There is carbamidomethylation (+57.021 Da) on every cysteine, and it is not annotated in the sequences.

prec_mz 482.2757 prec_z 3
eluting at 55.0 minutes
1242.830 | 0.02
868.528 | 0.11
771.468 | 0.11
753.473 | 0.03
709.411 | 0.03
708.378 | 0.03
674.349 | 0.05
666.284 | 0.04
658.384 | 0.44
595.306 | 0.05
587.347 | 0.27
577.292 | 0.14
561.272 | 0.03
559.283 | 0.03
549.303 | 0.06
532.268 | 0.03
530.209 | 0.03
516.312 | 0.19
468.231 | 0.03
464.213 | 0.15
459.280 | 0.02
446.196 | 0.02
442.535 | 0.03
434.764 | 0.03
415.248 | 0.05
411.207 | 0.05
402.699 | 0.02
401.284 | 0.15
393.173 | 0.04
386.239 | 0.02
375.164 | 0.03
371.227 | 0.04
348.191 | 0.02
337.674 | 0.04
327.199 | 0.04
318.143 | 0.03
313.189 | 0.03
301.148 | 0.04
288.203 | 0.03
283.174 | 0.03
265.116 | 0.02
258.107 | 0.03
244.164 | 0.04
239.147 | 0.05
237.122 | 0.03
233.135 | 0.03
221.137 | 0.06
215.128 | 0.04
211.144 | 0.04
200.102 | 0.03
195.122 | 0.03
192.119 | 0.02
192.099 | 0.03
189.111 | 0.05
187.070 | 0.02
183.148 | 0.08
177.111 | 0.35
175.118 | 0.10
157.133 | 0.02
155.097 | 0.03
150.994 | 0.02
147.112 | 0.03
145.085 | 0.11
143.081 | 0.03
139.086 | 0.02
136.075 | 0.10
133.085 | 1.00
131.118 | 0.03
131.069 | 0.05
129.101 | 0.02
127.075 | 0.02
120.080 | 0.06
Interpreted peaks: 136.08 -> Y immonium, 143.08 -> AA internal, 175.12 -> y1, 183.15 -> LP-CO internal, 187.07 -> AD internal, 200.10 -> QA internal, 211.14 -> LP internal, 237.12 -> a2, 258.11 -> AAD internal, 265.12 -> b2, 288.20 -> y2, 301.15 -> TQA internal, 375.16 -> b3-H2O, 386.24 -> y7^2+, 393.17 -> b3, 401.28 -> y3, 434.76 -> y8^2+, 446.20 -> b4-H2O, 464.21 -> b4, 516.31 -> y4, 549.30 -> a5, 559.28 -> b5-H2O, 577.29 -> b5, 587.35 -> y5, 658.38 -> y6, 674.35 -> b6, 771.47 -> y7, 868.53 -> y8
Top hit: YTQALPLAADLIR (prob. 99%)
Calculated mass: 1443.8086 Da
Explained intensity: 46%
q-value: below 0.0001
Organism: Caenorhabditis elegans
Neutral mass: 1443.805 Da

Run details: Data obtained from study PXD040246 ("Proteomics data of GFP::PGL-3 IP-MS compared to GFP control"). The biological source of the sample is Caenorhabditis elegans. Enzyme used for proteolysis: trypsin. The mass spectrometer used was Orbitrap Exploris 480, with HCD as the fragmentation method.